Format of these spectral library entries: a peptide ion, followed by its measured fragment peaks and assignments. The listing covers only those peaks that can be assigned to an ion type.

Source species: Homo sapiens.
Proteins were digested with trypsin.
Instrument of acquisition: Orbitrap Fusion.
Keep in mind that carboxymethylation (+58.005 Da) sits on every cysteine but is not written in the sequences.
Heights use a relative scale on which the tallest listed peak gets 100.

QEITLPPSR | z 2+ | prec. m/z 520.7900
m/z 175.119 i 26 label y1
m/z 187.144 i 6 label IT-CO internal
m/z 215.139 i 7 label IT internal
m/z 228.632 i 9 label y4(2+)
m/z 230.114 i 8 label a2
m/z 240.098 i 24 label b2-H2O
m/z 241.083 i 8 label b2-NH3
m/z 258.109 i 18 label b2
m/z 353.184 i 8 label b3-H2O
m/z 359.206 i 6 label y3
m/z 439.233 i 9 label y4-NH3
m/z 454.229 i 7 label b4-H2O
m/z 455.219 i 16 label b4-NH3
m/z 456.260 i 100 label y4
m/z 511.788 i 41 label precursor-H2O(2+)
m/z 567.317 i 8 label b5-H2O
m/z 569.344 i 19 label y5
m/z 670.394 i 52 label y6
m/z 783.479 i 38 label y7
Estimated probability: 0.99

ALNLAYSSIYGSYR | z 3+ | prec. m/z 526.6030
m/z 136.075 i 61 label imm Y
m/z 157.133 i 23 label a2
m/z 158.092 i 3 label y1-NH3
m/z 175.119 i 10 label y1
m/z 185.128 i 11 label b2
m/z 200.140 i 10 label LN-CO internal
m/z 221.092 i 3 label YG internal
m/z 228.134 i 12 label LN internal
m/z 299.172 i 21 label b3
m/z 321.157 i 6 label y2-NH3
m/z 323.156 i 7 label y5(2+)
m/z 338.186 i 3 label y2
m/z 341.220 i 2 label LNL internal
m/z 384.263 i 2 label a4
m/z 412.257 i 7 label b4
m/z 425.216 i 9 label y3
m/z 462.235 i 5 label NLAY internal
m/z 465.209 i 3 label y4-NH3
m/z 466.268 i 5 label b5-NH3
m/z 482.238 i 69 label y4
m/z 483.298 i 7 label b5
m/z 628.282 i 7 label y5-NH3
m/z 629.332 i 2 label b6-NH3
m/z 645.303 i 100 label y5
m/z 758.390 i 9 label y6
m/z 803.412 i 3 label b8-NH3
m/z 820.427 i 3 label b8
m/z 845.420 i 8 label y7
m/z 932.451 i 8 label y8
m/z 1095.521 i 6 label y9
m/z 1166.550 i 5 label y10
Estimated probability: 0.99